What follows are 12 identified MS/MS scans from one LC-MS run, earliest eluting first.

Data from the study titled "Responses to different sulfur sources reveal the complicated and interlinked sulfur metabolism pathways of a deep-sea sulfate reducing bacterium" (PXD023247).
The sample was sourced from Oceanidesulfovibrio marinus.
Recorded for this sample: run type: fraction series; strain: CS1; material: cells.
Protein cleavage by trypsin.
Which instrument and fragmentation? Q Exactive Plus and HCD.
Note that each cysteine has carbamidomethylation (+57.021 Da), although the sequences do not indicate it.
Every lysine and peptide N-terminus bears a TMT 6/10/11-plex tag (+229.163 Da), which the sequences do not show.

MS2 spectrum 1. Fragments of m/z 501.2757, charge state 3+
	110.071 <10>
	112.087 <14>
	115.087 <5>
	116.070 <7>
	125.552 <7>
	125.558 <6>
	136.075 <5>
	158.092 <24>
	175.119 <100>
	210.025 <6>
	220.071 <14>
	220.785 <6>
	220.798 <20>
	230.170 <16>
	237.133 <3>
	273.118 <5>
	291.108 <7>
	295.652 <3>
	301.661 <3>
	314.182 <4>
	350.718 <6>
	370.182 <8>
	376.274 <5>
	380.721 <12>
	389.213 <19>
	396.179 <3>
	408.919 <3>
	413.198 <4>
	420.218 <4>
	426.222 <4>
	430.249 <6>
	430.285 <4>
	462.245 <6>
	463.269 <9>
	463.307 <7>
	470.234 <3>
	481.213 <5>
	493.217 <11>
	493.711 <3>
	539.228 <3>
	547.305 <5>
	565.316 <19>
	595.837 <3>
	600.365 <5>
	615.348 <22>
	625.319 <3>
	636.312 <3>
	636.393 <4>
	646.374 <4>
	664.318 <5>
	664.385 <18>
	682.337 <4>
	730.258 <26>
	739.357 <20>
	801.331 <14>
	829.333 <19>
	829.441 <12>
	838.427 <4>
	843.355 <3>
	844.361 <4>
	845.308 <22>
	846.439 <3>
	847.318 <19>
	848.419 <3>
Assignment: YATVVGGAQNHR
Match confidence: 99%
Explained peaks:
mz,ion
110.071,H immonium
112.087,R-NH3 immonium
136.075,Y immonium
158.092,y1-NH3
175.119,y1
230.170,intact tag
370.182,y7++
426.222,y3
547.305,b3-H2O
565.316,b3
625.319,y5
636.393,a4
646.374,b4-H2O
664.385,b4
682.337,y6
739.357,y7
838.427,y8

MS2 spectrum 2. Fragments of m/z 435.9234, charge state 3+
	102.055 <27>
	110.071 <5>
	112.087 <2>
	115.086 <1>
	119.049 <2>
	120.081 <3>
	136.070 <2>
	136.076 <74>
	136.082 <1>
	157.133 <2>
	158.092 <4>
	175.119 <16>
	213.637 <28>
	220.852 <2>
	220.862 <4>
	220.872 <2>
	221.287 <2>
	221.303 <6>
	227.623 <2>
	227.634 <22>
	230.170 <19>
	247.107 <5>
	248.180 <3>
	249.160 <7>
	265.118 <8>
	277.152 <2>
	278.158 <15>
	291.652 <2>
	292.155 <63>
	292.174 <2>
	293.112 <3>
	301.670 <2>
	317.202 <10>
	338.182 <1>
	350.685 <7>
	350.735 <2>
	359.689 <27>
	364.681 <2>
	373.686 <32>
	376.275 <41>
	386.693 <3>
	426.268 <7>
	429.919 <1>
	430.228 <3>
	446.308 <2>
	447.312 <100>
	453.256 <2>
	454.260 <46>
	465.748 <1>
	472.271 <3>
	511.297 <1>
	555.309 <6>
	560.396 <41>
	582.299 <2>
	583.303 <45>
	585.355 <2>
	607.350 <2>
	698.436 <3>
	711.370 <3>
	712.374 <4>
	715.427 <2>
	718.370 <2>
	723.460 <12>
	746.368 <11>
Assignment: SHEYLAK
Match confidence: 99%
Explained peaks:
mz,ion
102.055,E immonium
110.071,H immonium
136.076,Y immonium
227.634,b2++
230.170,intact tag
249.160,YL-CO internal
265.118,EY-CO internal
277.152,YL internal
292.155,b3++
293.112,EY internal
317.202,b1
364.681,b4-H2O++
373.686,b4++
376.275,y1
426.268,a2
429.919,precursor-H2O+++
430.228,b5++
447.312,y2
454.260,b2
465.748,b6++
555.309,a3
560.396,y3
583.303,b3
718.370,a4
723.460,y4
746.368,b4

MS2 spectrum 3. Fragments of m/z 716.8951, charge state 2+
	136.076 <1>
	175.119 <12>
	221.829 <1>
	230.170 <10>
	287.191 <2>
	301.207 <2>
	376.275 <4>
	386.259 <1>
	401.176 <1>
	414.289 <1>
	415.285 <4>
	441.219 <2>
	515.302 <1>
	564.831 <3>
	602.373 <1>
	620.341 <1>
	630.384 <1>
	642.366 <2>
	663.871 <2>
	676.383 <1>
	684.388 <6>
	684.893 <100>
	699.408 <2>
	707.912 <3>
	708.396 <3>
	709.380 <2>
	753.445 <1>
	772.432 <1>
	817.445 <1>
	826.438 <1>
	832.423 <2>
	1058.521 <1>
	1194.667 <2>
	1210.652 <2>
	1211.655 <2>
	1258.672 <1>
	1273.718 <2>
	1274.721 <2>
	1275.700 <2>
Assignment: GM(ox)VQGVVVGADR
Match confidence: 90%
Explained peaks:
mz,ion
175.119,y1
230.170,intact tag
287.191,b1
401.176,y4-NH3
684.893,precursor-CH4SO++
753.445,b6-CH4SO
772.432,y8
817.445,b6
1194.667,b11-CH4SO
1258.672,b11

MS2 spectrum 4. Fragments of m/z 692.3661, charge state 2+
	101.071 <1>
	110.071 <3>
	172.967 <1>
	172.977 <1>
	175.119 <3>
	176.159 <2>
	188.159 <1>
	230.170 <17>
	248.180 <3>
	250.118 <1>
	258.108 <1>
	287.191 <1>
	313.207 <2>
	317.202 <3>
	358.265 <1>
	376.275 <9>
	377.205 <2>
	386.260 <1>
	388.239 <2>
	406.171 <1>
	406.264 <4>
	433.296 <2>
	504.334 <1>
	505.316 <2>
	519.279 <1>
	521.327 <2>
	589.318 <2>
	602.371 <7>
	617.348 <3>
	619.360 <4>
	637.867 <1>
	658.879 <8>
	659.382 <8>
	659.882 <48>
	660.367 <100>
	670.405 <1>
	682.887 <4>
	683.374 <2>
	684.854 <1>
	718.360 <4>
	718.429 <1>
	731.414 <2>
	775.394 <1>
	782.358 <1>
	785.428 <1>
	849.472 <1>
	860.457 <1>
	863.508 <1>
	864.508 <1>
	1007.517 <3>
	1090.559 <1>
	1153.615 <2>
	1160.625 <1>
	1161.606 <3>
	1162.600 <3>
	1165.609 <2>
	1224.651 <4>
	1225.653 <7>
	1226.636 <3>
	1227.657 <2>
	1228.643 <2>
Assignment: M(ox)FEEPEK
Match confidence: 90%
Explained peaks:
mz,ion
230.170,intact tag
358.265,y1-H2O
376.275,y1
377.205,b1
505.316,y2
589.318,b3-CH4SO
602.371,y3
660.367,precursor-CH4SO++
718.360,b4-CH4SO
731.414,y4
782.358,b4
860.457,y5
1007.517,y6

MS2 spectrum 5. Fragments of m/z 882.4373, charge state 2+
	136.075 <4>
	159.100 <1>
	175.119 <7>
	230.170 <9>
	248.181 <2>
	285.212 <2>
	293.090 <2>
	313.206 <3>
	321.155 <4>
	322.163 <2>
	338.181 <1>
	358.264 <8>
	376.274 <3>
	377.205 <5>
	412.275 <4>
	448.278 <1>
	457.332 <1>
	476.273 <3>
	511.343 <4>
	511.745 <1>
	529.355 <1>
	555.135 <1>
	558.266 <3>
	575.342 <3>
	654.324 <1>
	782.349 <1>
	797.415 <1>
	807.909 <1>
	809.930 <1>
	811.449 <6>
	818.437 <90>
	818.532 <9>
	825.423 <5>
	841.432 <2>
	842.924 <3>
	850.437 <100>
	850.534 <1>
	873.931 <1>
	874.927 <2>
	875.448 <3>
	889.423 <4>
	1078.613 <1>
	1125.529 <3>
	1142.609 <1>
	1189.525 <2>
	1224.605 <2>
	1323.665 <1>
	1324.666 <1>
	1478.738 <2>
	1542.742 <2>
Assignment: M(ox)VVGQDM(ox)AIGYYR
Match confidence: 90%
Explained peaks:
mz,ion
136.075,Y immonium
175.119,y1
230.170,intact tag
321.155,y2-NH3
338.181,y2
377.205,b1
412.275,b2-CH4SO
448.278,a2
476.273,b2
511.343,b3-CH4SO
558.266,y4
575.342,b3
654.324,y5-NH3
811.449,b6-CH4SO
825.423,y7-CH4SO
850.437,precursor-CH4SO++
875.448,b6
889.423,y7
1125.529,y10-CH4SO
1142.609,b9-CH4SO
1189.525,y10
1224.605,y11-CH4SO
1323.665,y12-CH4SO
1324.666,y12-CH4SO isotope

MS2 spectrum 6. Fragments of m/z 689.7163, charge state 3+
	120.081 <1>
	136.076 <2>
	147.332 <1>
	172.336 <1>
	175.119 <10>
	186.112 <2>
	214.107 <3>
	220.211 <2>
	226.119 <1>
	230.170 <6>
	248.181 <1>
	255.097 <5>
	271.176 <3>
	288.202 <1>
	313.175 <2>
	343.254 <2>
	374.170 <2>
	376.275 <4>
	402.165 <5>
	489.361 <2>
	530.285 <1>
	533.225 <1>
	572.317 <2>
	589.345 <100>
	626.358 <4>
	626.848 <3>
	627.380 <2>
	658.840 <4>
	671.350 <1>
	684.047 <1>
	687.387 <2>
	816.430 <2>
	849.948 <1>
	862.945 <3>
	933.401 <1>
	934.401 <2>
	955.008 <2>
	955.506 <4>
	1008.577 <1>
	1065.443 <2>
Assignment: IAASDESRPQMYLK
Match confidence: 90%
Explained peaks:
mz,ion
136.076,Y immonium
230.170,intact tag
343.254,b1
376.275,y1
489.361,y2
530.285,b8++
626.358,y8++
684.047,precursor-NH3+++
687.387,b5
816.430,b6
862.945,y13++
1008.577,y6

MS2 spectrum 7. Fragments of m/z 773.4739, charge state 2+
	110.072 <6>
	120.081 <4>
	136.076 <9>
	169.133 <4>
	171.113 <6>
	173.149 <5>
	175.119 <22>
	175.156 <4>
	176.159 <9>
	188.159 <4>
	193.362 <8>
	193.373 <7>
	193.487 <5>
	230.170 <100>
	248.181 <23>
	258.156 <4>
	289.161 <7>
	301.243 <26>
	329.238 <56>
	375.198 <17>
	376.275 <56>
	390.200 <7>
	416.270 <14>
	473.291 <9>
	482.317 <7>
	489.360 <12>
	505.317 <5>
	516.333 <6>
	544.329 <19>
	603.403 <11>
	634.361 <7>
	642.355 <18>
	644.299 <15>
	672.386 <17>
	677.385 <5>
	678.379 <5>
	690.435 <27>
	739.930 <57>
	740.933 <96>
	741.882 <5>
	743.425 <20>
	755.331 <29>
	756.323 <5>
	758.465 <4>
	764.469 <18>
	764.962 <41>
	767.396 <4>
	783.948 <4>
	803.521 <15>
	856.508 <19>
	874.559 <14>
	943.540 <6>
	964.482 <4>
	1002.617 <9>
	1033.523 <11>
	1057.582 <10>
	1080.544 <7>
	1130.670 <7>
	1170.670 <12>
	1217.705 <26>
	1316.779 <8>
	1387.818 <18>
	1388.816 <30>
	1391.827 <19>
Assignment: VSGAQALSNLK
Match confidence: 99%
Explained peaks:
mz,ion
230.170,intact tag
301.243,a1
329.238,b1
376.275,y1
416.270,b2
473.291,b3
489.360,y2
516.333,a4
544.329,b4
603.403,y3
672.386,b5
690.435,y4
743.425,b6
764.469,precursor-H2O++
764.962,precursor-NH3++
803.521,y5
856.508,b7
874.559,y6
943.540,b8
1002.617,y7
1057.582,b9
1130.670,y9
1170.670,b10
1217.705,y10

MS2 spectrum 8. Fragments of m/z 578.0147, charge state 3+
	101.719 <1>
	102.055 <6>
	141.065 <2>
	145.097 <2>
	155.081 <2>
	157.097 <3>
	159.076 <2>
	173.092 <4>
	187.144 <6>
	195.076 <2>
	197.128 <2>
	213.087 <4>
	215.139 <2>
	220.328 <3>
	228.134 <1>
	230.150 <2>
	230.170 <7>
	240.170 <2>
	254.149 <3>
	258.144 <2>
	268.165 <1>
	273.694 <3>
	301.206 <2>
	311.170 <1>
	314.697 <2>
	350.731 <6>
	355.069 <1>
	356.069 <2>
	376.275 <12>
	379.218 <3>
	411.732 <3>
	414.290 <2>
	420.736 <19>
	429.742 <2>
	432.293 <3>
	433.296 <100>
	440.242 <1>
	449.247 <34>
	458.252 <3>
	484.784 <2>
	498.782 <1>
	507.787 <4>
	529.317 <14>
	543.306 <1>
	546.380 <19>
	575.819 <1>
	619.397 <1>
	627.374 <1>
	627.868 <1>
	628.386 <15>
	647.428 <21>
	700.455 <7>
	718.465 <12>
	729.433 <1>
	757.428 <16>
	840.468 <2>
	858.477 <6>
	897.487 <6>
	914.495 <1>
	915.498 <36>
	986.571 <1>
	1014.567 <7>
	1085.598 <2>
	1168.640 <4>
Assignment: ALDVETGVATLGK
Match confidence: 99%
Explained peaks:
mz,ion
102.055,E immonium
141.065,TG-H2O internal
145.097,AT-CO internal
155.081,AT-H2O internal
157.097,GV internal
159.076,TG internal
173.092,AT internal
187.144,TL-CO internal
197.128,TL-H2O internal
215.139,TL internal
228.134,GVA internal
230.170,intact tag
258.144,TGV internal
273.694,y3++
301.206,b1
350.731,y5-H2O++
376.275,y1
414.290,b2
433.296,y2
529.317,b3
546.380,y3
628.386,b4
647.428,y4
700.455,y5-H2O
718.465,y5
729.433,a5
757.428,b5
840.468,b6-H2O
858.477,b6
897.487,b7-H2O
915.498,b7
986.571,a8
1014.567,b8
1085.598,b9
1168.640,b10-H2O

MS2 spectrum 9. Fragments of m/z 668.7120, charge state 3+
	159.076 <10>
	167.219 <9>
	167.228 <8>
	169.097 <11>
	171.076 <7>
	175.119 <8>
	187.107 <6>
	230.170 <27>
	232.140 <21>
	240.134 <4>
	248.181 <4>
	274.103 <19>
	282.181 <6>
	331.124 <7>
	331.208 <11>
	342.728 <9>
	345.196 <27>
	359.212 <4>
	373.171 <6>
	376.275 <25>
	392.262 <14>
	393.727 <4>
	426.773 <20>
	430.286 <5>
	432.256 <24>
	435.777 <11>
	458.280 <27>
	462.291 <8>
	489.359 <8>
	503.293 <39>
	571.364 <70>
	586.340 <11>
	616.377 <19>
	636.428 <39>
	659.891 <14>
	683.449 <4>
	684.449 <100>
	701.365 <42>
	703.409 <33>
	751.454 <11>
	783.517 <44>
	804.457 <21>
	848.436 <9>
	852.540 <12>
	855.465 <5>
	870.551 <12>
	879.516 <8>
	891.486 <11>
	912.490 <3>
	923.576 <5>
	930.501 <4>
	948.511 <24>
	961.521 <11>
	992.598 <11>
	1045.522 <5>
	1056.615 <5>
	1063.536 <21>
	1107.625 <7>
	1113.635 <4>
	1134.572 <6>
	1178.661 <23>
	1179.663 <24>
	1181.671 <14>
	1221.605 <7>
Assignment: EVLIVSADGSTSLATVGR
Match confidence: 99%
Explained peaks:
mz,ion
159.076,SA internal
169.097,VS-H2O internal
175.119,y1
187.107,VS internal
230.170,intact tag
232.140,y2
274.103,SAD internal
331.124,SADG internal
331.208,y3
359.212,b1
373.171,VSAD internal
393.727,y8-H2O++
430.286,a2
432.256,y4
458.280,b2
503.293,y5
571.364,b3
616.377,y6
684.449,b4
703.409,y7
783.517,b5
804.457,y8
852.540,b6-H2O
870.551,b6
891.486,y9
923.576,b7-H2O
930.501,y10-H2O
948.511,y10
1045.522,y11-H2O
1056.615,b8
1063.536,y11
1113.635,b9
1134.572,y12
1221.605,y13
Probably co-isolated: DLQDFIK, 2+, precursor 668.90. Ions: y1 376.275, y2 489.359, b3 586.340, y3 636.428, b4 701.365, y4 751.454, b5 848.436, y5 879.516, b6 961.521, y6 992.598

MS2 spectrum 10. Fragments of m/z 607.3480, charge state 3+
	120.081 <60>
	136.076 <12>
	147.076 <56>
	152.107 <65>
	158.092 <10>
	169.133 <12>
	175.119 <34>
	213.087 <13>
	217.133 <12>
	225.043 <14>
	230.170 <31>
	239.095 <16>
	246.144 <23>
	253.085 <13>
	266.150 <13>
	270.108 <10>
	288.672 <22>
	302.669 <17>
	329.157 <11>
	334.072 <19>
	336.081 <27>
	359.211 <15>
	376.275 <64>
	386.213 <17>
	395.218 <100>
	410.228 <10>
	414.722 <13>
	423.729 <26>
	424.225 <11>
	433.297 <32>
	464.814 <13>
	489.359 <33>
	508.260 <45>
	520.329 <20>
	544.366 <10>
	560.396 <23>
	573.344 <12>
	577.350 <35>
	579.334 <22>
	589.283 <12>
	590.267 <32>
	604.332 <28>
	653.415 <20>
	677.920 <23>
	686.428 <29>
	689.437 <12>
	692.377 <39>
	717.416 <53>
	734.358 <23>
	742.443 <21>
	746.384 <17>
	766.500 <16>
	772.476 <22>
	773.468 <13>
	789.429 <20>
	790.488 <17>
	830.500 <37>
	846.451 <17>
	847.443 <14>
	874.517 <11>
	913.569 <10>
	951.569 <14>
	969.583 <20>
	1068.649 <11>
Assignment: ELM(ox)DIVGGAEALK
Match confidence: 90%
Explained peaks:
mz,ion
230.170,intact tag
359.211,b1
376.275,y1
489.359,y2
560.396,y3
689.437,y4
734.358,b4
847.443,b5
874.517,y7

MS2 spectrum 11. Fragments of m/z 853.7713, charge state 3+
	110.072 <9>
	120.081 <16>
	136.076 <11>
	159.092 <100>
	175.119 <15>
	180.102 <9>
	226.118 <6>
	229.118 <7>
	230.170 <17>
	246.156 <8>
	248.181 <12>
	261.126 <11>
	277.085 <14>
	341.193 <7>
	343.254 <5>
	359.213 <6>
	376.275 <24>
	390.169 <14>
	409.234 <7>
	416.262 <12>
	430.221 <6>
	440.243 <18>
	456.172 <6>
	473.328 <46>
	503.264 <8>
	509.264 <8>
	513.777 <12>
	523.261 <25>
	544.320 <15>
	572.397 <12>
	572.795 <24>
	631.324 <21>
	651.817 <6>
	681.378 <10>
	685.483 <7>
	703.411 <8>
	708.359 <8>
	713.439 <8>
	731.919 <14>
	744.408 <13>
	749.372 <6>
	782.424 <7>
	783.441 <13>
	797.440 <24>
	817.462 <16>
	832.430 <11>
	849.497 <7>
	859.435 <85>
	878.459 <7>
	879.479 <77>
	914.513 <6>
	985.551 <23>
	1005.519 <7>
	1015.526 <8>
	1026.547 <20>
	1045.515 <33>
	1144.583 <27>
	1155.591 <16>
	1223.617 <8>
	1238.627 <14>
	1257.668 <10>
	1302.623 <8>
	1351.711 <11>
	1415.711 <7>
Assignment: ESGQLDWVLM(ox)EFPTHQGIAR
Match confidence: 99%
Explained peaks:
mz,ion
110.072,H immonium
120.081,F immonium
159.092,W immonium
175.119,y1
229.118,LD internal
230.170,intact tag
246.156,y2
261.126,LM(ox) internal
277.085,M(ox)E internal
341.193,y6++
359.213,b1
390.169,LM(ox)E internal
416.262,y4
440.243,y8++
503.264,b3
513.777,y9++
544.320,y5
631.324,b4
651.817,y11++
681.378,y6
708.359,y12++
744.408,b5
749.372,y13-NH3++
782.424,y7
832.430,precursor-CH4SO+++
859.435,b6
879.479,y8
1026.547,y9
1045.515,b7
1144.583,b8
1155.591,y10
1238.627,y11-CH4SO
1257.668,b9
1302.623,y11
1351.711,y12-CH4SO
1415.711,y12

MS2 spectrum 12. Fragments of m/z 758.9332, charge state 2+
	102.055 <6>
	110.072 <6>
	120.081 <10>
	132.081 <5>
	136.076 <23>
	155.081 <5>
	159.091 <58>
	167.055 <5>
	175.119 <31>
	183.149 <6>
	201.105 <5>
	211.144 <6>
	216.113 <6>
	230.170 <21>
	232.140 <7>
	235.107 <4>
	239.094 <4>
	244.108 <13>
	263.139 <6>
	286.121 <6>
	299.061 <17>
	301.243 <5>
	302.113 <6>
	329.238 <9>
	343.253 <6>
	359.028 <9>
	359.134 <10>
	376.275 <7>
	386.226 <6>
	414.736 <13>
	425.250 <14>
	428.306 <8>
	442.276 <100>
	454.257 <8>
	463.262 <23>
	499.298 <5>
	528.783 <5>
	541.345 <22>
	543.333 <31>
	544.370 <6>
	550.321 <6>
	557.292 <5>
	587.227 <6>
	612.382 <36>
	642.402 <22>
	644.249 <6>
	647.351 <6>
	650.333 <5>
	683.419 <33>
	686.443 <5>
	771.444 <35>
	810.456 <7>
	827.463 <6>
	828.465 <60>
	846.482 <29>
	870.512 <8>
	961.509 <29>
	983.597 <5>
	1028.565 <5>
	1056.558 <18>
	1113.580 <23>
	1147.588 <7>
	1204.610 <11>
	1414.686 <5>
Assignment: LEGVLEIPFDR
Match confidence: 90%
Explained peaks:
mz,ion
102.055,E immonium
120.081,F immonium
175.119,y1
230.170,intact tag
343.253,b1
647.351,y5
870.512,b6
983.597,b7